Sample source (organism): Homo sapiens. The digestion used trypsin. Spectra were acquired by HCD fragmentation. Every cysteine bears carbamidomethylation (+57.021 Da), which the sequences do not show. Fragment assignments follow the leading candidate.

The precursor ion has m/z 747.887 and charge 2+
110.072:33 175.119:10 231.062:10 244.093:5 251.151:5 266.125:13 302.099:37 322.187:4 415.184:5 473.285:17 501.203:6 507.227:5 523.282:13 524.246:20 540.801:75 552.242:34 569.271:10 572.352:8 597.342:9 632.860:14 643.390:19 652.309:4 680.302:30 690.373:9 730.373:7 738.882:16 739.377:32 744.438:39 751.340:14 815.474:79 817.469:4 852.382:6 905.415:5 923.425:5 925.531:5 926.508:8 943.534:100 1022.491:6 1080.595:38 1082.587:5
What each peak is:
mz,ion
175.12,y1
473.29,y4
572.35,y5
643.39,y6
744.44,y7
815.47,y8
943.53,y9
1080.60,y10
540.80,y10++
597.34,y11++
632.86,y12++
690.37,y13++
231.06,b2
302.10,b3
415.18,b4
552.24,b5
680.30,b6
751.34,b7
852.38,b8
923.43,b9
1022.49,b10
925.53,y9-H2O
926.51,y9-NH3
905.42,b9-H2O
524.25,a5
652.31,a6
738.88,parent-H2O++
739.38,parent-NH3++
251.15,internal LH
266.13,internal HQ
322.19,internal ALH
110.07,immonium H
Peptide call: DDALHQATAVANLR (almost certain, 99%)
PTMs: none
Formula: C62H103N21O22
Calculated monoisotopic mass: 1493.7587 Da
Explained intensity: 93%
Backbone bonds with an ion: 11 of 13
Protein: Zinc finger and BTB domain-containing protein 46 (ZBTB46, Q86UZ6)
Position in protein: 358-371
Precursor neutral mass: 1493.759 Da
Order not fixed by the main ion series: A11-L13